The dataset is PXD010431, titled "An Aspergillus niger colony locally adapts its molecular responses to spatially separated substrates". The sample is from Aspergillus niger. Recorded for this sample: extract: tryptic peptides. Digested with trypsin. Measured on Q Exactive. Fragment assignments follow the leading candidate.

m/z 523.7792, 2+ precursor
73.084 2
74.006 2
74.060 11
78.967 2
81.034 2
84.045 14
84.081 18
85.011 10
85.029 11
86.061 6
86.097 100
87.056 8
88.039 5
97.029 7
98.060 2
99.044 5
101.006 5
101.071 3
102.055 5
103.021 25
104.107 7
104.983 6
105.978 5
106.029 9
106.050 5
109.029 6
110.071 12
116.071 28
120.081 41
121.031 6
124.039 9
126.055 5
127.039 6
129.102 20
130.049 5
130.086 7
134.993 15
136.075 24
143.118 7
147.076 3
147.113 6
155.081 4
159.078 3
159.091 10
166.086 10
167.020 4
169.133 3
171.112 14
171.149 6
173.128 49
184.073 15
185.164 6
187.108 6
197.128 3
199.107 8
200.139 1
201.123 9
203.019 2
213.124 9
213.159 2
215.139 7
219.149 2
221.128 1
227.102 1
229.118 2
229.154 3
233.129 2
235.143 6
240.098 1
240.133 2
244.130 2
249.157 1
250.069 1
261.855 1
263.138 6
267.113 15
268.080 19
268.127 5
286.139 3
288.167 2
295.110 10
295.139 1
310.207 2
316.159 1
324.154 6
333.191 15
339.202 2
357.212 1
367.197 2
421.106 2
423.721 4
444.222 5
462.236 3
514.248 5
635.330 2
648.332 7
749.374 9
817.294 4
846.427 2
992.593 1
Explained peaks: y1 (147.113), y2 (333.191), y3 (462.236), y5 (648.332), y6 (749.374), y7 (846.427), y7^2 (423.721), b2 (201.123), y1-18 (129.102), y1-17 (130.086), y3-18 (444.222), a2 (173.128), internal PTS-18 (268.127), internal PTS (286.139), internal PTSVE (514.248), immonium T (74.060), immonium E-18 (84.045), immonium K-17 (84.081), immonium L/I (86.097), immonium E (102.055), immonium W (159.091)
Hits: {"SIPTSVEWK": "80%"}